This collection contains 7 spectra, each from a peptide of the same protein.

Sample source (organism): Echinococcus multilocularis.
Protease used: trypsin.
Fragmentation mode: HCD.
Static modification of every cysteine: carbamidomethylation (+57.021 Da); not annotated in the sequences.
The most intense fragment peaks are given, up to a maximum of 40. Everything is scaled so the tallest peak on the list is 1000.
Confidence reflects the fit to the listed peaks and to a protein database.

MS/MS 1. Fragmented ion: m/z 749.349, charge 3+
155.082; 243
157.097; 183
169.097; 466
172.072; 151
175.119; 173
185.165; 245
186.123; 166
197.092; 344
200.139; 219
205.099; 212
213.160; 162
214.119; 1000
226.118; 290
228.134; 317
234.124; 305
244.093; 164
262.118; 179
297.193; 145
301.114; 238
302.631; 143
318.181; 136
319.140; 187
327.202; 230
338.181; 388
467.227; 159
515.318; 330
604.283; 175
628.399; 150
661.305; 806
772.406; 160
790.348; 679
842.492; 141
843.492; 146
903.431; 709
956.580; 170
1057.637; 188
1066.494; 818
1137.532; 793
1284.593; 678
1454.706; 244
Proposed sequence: VNFGNEMGLFAYLEGHEYR, probability 99%
Explained peaks:
mz,ion
172.072,internal GN
175.119,y1
186.123,a2
197.092,b2-NH3
205.099,internal FG
214.119,b2
234.124,internal NF-CO
244.093,internal NE
262.118,internal NF
301.114,internal GNE
318.181,internal GLF
319.140,internal NFG
338.181,y2
467.227,y3
604.283,y4
790.348,y6
903.431,y7
1066.494,y8
1137.532,y9
1284.593,y10
1454.706,y12
Likely also present: VLNLTLVDLPGITK, charge 2, m/z 748.46; its peaks: b2 213.160, b3 327.202, y5 515.318, y6 628.399, y8 842.492

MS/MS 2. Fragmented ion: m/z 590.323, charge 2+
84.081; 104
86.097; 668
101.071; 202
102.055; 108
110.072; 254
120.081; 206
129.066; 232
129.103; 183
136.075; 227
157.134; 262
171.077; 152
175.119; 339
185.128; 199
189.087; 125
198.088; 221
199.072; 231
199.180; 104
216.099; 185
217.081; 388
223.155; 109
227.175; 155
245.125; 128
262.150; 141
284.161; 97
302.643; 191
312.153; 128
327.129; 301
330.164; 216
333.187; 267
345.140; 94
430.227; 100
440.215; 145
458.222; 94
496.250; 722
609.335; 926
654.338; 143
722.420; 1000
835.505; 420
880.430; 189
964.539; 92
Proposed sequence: GASELLIYASR, probability 99%
Explained peaks:
mz,ion
86.097,immonium L/I
101.071,a2
102.055,immonium E
129.066,b2
136.075,immonium Y
175.119,y1
189.087,internal SE-CO
198.088,b3-H2O
199.072,internal SE-H2O
199.180,internal LL-CO
216.099,b3
217.081,internal SE
227.175,internal LL
245.125,y2-NH3
262.150,y2
312.153,internal SEL-H2O
327.129,b4-H2O
330.164,internal SEL
333.187,y3
345.140,b4
430.227,a5
440.215,b5-H2O
458.222,b5
496.250,y4
609.335,y5
722.420,y6
835.505,y7
964.539,y8

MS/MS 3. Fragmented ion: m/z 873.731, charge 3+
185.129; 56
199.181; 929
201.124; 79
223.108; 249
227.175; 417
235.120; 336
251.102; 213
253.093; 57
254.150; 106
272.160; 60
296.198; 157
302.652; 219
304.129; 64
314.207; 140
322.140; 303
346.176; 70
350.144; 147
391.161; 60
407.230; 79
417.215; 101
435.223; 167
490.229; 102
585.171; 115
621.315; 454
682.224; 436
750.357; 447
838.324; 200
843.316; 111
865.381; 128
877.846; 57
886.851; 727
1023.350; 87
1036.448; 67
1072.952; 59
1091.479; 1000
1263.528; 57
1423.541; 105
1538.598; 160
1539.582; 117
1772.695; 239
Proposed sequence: ILSYALSVPHDCGDPEDEPWYR, probability 99%
Explained peaks:
mz,ion
185.129,internal AL
199.181,a2
201.124,internal LS
223.108,internal SY-CO
227.175,b2
235.120,internal PH
251.102,internal SY
253.093,internal HD
254.150,internal ALS-H2O
272.160,internal ALS
296.198,b3-H2O
304.129,internal SYA-H2O
314.207,b3
322.140,internal SYA
350.144,internal PHD
435.223,internal LSYA
621.315,y4
682.224,internal PHDCGD
750.357,y5
838.324,y13^2
865.381,y6
877.846,y14-H2O^2
886.851,y14^2
1036.448,y17^2
1091.479,y8
1263.528,y10
1538.598,y12
1772.695,y14

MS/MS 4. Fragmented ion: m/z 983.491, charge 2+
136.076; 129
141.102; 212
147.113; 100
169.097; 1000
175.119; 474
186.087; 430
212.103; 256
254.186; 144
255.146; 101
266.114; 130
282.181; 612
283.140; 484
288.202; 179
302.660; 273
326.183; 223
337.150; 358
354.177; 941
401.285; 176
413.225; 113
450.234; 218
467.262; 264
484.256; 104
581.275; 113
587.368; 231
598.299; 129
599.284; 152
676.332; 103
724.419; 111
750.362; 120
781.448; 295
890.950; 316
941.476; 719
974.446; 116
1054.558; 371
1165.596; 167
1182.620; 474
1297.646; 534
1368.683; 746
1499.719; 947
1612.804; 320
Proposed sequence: ANPAIMADQICGHWLLR, probability 99%
Explained peaks:
mz,ion
141.102,internal PA-CO
169.097,internal PA
175.119,y1
186.087,b2
212.103,internal NP
255.146,a3
266.114,b3-NH3
282.181,internal PAI
283.140,b3
288.202,y2
326.183,a4
337.150,b4-NH3
354.177,b4
401.285,y3
450.234,b5-NH3
467.262,b5
484.256,internal PAIMA
581.275,b6-NH3
587.368,y4
598.299,b6
599.284,internal PAIMAD
676.332,y11-NH3^2
724.419,y5
750.362,y12^2
781.448,y6
890.950,y15^2
941.476,y7
1054.558,y8
1165.596,y9-NH3
1182.620,y9
1297.646,y10
1368.683,y11
1499.719,y12
1612.804,y13

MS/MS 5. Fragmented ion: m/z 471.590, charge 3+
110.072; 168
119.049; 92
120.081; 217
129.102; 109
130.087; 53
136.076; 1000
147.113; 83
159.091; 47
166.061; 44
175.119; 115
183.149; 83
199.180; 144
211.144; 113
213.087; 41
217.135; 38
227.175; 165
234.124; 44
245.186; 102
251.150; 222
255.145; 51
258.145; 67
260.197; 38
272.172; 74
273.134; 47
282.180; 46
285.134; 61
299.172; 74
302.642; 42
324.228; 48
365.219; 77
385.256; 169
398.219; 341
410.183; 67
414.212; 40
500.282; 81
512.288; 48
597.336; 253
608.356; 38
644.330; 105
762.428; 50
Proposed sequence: SGILMSNLPDIPR, probability 99%
Explained peaks:
mz,ion
175.119,y1
255.145,y2-NH3
258.145,b3
272.172,y2
299.172,y5^2
385.256,y3
500.282,y4
597.336,y5

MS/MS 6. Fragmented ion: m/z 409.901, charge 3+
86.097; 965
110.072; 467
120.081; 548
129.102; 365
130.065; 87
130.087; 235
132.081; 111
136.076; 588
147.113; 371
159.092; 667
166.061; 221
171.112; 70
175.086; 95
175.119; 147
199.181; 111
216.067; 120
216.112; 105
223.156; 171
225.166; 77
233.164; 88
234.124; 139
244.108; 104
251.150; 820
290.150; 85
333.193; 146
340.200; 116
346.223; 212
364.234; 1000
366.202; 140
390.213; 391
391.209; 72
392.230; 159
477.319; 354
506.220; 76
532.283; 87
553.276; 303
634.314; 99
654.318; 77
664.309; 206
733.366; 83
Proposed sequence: IHLLPTYGWK, probability 99%
Explained peaks:
mz,ion
86.097,immonium L/I
110.072,immonium H
129.102,y1-H2O
130.087,y1-NH3
136.076,immonium Y
147.113,y1
159.092,immonium W
216.112,internal GW-CO
223.156,a2
244.108,internal GW
251.150,b2
333.193,y2
346.223,b3-H2O
364.234,b3
390.213,y3
477.319,b4
553.276,y4
654.318,y5
733.366,y6-H2O

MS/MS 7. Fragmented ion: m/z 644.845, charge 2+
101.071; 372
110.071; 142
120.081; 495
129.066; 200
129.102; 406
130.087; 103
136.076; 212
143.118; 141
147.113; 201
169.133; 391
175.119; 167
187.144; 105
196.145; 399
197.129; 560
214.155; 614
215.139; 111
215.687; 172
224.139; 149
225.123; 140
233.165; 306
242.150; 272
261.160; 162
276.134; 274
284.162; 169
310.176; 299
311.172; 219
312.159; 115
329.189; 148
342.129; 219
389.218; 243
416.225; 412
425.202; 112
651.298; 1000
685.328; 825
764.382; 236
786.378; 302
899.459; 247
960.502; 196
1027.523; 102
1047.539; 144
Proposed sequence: QISPVIPEDYK, probability 99%
Explained peaks:
mz,ion
101.071,a1
129.102,y1-H2O
130.087,y1-NH3
136.076,immonium Y
147.113,y1
214.155,a2
224.139,b2-H2O
225.123,b2-NH3
242.150,b2
284.162,internal SPV
310.176,y2
311.172,b3-H2O
312.159,b3-NH3
342.129,internal PED
425.202,y3
651.298,y5
764.382,y6
960.502,y8
1047.539,y9

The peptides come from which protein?
Non lysosomal glucosylceramidase (EmuJ_000876700, A0A068YFZ6).

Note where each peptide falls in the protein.
IHLLPTYGWK (12-21), SGILMSNLPDIPR (39-51), QISPVIPEDYK (188-198), GASELLIYASR (444-454), VNFGNEMGLFAYLEGHEYR (579-597), ILSYALSVPHDCGDPEDEPWYR (652-673), ANPAIMADQICGHWLLR (825-841).

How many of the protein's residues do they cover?
10% coverage, from 103 of 984 residues.